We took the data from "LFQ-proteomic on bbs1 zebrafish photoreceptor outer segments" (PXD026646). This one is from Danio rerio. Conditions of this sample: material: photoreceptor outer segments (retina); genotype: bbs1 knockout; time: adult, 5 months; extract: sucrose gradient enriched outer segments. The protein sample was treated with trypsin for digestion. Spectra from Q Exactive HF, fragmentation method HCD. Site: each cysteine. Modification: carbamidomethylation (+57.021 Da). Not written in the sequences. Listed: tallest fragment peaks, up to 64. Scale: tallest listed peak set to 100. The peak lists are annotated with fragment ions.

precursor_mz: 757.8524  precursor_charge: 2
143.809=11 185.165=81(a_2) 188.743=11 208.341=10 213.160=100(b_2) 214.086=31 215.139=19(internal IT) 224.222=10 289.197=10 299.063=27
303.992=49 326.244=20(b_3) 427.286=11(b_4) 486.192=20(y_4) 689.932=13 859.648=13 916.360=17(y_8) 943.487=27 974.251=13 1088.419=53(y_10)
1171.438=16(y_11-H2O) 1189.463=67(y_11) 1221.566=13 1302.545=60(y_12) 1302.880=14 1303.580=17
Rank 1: IVITGDSDIDHDQS
Probability correct: 90%
Other candidates: none found
Modified residues: none
Elemental formula: C62H99N17O27
Calculated mass: 1513.6896 Da
Bond coverage: 5 of 13
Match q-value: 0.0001
Species: Danio rerio
Precursor neutral mass: 1513.690 Da
Residues whose order the peaks leave open: I1-V2, G5-D6, S7-D10, H11-S14